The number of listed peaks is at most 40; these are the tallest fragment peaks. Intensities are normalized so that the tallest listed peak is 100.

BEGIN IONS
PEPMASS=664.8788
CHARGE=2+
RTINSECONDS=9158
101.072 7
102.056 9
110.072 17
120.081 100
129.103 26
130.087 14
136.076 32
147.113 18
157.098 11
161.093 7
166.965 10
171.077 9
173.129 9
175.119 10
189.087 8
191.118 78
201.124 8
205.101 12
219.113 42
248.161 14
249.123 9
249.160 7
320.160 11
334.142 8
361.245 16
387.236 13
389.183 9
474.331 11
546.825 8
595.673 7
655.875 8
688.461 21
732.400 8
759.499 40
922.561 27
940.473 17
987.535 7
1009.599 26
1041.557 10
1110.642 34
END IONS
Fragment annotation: 120.081 = imm(F) | 129.103 = y1-H2O | 130.087 = y1-NH3 | 136.076 = imm(Y) | 147.113 = y1 | 161.093 = int. TS-CO | 171.077 = int. TS-H2O | 189.087 = int. TS | 191.118 = a2 | 219.113 = b2 | 248.161 = y2 | 249.123 = int. FT | 320.160 = b3 | 361.245 = y3 | 389.183 = b4-H2O | 474.331 = y4 | 546.825 = y10-H2O²⁺ | 655.875 = parent-H2O²⁺ | 688.461 = y6 | 759.499 = y7 | 922.561 = y8 | 1009.599 = y9 | 1110.642 = y10
Peptide: AFTSYATIILTK
P(correct): 99%
Modified residues: none; Precursor mass error: +3.2 ppm; Matched intensity: 77%; From protein: Microsomal glutathione S-transferase 1 (Mgst1, Q91VS7); Measured neutral mass: 1327.743 Da; Peptide ends: one end was not made by the enzyme

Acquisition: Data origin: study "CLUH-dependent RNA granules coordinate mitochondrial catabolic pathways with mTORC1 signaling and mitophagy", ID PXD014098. Species sampled: Mus musculus. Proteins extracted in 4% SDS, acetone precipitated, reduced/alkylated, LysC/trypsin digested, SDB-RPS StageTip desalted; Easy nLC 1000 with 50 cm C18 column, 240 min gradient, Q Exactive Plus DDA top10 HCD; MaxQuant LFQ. Digestion of the proteins employed trypsin. Ion dissociation was performed by HCD.